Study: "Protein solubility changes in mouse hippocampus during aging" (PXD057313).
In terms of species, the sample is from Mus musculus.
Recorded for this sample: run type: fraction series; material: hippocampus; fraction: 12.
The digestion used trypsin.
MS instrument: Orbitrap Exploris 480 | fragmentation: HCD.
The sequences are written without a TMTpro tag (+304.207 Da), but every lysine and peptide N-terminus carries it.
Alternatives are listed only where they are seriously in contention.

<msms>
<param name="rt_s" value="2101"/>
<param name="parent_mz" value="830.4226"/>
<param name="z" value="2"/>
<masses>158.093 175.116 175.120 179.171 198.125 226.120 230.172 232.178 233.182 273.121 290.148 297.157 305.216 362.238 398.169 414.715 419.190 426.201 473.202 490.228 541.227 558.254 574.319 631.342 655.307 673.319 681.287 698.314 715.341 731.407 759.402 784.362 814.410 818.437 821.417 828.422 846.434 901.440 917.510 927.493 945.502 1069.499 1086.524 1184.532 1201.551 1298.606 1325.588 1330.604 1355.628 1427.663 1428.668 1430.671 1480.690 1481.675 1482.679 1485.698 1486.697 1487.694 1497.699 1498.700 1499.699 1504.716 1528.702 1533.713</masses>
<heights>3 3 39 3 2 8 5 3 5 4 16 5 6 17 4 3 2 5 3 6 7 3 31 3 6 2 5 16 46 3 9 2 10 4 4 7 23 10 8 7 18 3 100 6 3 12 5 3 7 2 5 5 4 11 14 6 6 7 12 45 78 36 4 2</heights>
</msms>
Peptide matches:
1) GPDGQSVPQAEDR - 99%
PTMs: only the fixed ones; Theoretical neutral mass: 1658.8185 Da; Mass error: +7.3 ppm; Bonds covered: 11 of 12; Protein match: 480-kDa ankyrinG (Ank3, W6PPR4); Measured neutral mass: 1658.831 Da; Residues whose order the peaks leave open: P8-Q9
What each peak is:
- 175.120: y1
- 290.148: y2
- 419.190: y3
- 490.228: y4
- 715.341: y6
- 814.410: y7
- 901.440: y8
- 1086.524: y10
- 1201.551: y11
- 1298.606: y12
- 362.238: b1
- 574.319: b3
- 631.342: b4
- 759.402: b5
- 846.434: b6
- 945.502: b7
- 158.093: y1-17
- 273.121: y2-17
- 473.202: y4-17
- 698.314: y6-17
- 1069.499: y10-17
- 1184.532: y11-17
- 828.422: b6-18
- 927.493: b7-18
- 731.407: a5
- 818.437: a6
- 917.510: a7
- 821.417: prec-18(2+)
- 198.125: int PQ-28
- 226.120: int PQ
- 297.157: int PQA
- 398.169: int PDGQ
- 426.201: int PQAE
- 541.227: int PQAED
- 305.216: cleaved tag